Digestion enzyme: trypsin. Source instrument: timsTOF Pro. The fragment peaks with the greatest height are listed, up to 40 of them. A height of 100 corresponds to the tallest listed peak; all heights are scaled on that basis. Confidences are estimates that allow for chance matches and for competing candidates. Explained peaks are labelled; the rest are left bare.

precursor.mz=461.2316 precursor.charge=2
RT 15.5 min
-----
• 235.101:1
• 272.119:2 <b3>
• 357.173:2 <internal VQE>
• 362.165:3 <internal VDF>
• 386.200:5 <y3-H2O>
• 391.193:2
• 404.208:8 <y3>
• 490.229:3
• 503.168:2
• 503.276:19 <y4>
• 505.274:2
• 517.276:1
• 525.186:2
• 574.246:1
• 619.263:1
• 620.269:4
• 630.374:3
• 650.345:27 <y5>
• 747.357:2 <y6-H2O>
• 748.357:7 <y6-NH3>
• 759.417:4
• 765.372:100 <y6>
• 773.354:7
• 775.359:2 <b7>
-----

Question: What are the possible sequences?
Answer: GVDFVQEK (confidence 0.99)